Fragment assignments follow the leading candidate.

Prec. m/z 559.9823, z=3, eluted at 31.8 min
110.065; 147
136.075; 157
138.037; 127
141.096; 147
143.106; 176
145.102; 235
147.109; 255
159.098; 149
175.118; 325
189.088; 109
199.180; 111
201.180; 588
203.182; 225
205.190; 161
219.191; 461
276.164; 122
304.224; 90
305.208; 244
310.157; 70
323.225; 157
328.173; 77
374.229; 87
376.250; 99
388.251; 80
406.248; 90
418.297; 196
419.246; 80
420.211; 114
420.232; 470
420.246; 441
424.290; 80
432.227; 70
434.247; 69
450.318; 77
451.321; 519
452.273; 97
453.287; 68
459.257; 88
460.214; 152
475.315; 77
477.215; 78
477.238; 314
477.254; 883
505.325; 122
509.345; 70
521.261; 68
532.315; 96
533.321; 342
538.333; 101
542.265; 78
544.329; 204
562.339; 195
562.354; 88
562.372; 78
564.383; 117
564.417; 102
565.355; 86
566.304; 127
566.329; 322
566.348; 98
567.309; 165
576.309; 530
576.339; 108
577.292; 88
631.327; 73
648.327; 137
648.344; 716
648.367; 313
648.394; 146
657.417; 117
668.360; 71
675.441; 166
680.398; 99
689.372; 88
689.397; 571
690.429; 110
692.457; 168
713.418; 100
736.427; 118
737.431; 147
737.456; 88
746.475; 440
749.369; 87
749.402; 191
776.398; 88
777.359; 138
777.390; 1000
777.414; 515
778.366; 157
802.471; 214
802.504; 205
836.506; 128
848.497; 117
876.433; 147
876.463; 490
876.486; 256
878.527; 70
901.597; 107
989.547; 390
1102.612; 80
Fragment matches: 175.118 -> y1, 276.164 -> y2, 477.238 -> y5, 576.309 -> y6, 689.397 -> y7, 802.471 -> y8, 420.246 -> b1, 533.321 -> b2, 648.344 -> b3, 777.390 -> b4, 876.463 -> b5, 989.547 -> b6, 1102.612 -> b7, 460.214 -> y5-NH3, 505.325 -> a2
Interpretation: (itraq8)-DIDEVILVGGSTR
ID confidence: very strong
PTMs: an iTRAQ 8-plex tag on the N-terminus
Elemental formula: C65[13C]7H124N19[15N]O25
Calculated mass: 1676.9252 Da
Mass error: -0.1 ppm
Explained intensity: 30%
Bonds covered: 10 of 12
Precursor neutral mass: 1676.925 Da

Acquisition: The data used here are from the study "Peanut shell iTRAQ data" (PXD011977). Sample species: Arachis hypogaea. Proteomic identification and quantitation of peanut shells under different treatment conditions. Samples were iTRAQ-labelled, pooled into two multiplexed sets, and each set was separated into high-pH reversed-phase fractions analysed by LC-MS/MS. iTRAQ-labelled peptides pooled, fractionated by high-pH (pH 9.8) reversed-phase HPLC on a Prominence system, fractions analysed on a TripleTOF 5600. Experimental condition: run type: fraction series; material: shell; extract: high-pH reversed-phase peptide fraction; itraq channels: mixed treatment conditions. Proteolysis: trypsin. Acquisition was done on TripleTOF 5600.